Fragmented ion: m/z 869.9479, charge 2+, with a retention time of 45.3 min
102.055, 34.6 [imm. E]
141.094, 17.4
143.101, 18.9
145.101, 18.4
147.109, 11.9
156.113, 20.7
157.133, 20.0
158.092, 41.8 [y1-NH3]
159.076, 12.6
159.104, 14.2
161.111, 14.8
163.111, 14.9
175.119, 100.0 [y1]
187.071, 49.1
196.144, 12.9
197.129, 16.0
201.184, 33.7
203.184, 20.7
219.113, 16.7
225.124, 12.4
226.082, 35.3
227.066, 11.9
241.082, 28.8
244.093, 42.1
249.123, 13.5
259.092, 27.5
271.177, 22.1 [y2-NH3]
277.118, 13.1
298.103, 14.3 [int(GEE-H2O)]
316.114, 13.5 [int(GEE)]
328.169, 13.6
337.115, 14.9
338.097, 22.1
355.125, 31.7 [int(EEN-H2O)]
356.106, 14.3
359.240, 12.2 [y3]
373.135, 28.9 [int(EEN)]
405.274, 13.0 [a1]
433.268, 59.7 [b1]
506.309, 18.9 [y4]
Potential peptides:
- (+304.21)-QLGEENEEFALR 90%
Modifications: an iTRAQ 8-plex tag on the N-terminus
Formula: C68[13C]7H119N20[15N]O26
Calculated mass: 1737.8840 Da
Mass error: -1.6 ppm
Bonds covered: 4 of 11
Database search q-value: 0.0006

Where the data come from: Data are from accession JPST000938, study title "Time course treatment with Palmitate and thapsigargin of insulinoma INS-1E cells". Organism of origin: Rattus rattus. Sample conditions: material: INS-1E insulinoma cells; strain: INS-1E. Proteolytic enzyme: trypsin. Instrument: LTQ Orbitrap Velos; fragmentation: HCD.